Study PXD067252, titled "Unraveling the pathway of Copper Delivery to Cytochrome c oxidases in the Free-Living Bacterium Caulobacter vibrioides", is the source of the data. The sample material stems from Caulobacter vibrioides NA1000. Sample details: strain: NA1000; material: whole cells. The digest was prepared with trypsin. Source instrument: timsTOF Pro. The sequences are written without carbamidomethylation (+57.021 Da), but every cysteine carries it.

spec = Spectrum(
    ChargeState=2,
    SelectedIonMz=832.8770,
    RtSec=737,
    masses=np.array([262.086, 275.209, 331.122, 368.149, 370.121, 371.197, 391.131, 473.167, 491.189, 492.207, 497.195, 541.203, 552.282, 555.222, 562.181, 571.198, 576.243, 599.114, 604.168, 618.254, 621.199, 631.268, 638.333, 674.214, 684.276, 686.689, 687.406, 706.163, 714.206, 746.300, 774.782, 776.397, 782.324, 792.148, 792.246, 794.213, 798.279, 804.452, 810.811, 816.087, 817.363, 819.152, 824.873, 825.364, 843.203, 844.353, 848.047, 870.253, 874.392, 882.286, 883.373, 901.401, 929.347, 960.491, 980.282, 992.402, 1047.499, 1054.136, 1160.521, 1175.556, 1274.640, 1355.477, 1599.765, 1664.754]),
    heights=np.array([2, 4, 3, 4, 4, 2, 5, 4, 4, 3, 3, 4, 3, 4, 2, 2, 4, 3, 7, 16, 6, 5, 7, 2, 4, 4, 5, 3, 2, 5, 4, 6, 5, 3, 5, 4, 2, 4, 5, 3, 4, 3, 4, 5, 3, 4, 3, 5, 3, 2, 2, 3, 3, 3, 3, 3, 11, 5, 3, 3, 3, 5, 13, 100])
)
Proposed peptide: M(ox)NEVQSGQNGEEAKK (confidence 90%)
Modifications: oxidation on M1; Molecular formula: C65H109N21O28S; Error: -4.6 ppm; Explained intensity: 41%; Backbone bonds with an ion: 6 of 14; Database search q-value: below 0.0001; From protein: Thiol:disulfide interchange protein tlpA (CCNA_02293, A0A0H3CAB2); Location: 1-15; Organism: Caulobacter vibrioides; Order not fixed by the main ion series: M1-N2, G7-A13
Peak annotations: 262.086 b2 | 275.209 y2 | 391.131 b3 | 473.167 b4-NH3 | 618.254 b5 | 960.491 y9 | 1047.499 y10 | 1175.556 y11 | 1274.640 y12 | 1664.754 precursor